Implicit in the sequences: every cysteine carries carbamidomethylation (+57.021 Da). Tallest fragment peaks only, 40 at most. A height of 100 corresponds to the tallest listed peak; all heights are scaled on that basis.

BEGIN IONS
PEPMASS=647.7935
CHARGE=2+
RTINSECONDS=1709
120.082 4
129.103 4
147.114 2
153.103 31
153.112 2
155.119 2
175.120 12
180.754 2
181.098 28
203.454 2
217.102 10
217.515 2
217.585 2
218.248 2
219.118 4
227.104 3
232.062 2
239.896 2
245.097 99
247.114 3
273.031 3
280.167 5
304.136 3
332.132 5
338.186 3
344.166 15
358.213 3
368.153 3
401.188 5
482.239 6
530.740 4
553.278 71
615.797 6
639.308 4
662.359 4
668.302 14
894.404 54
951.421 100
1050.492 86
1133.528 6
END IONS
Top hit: PM(+15.99)VGPEDAGSYR (99%)
PTMs: oxidation on M2 | Elemental formula: C54H83N15O20S | Explained intensity: 86% | Bonds covered: 8 of 11 | Measured neutral mass: 1293.572 Da | Residues the ladder does not order: P1-M2, P5-E6, G9-S10
Peak labels: {"y1": 175.120, "b2-CH4SO": 181.098, "a2": 217.102, "internal M(+15.99)V-CO": 219.118, "internal PE": 227.104, "b2": 245.097, "internal M(+15.99)V": 247.114, "b3-CH4SO": 280.167, "internal M(+15.99)VG": 304.136, "y2": 338.186, "b3": 344.166, "b4": 401.188, "y4": 482.239, "y5": 553.278, "precursor-CH4SO 2+": 615.797, "y6": 668.302, "y8": 894.404, "y9": 951.421, "y10": 1050.492, "y11-CH4SO": 1133.528}

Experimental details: The sample is from Homo sapiens. The protein sample was treated with trypsin for digestion. Fragmentation mode: HCD.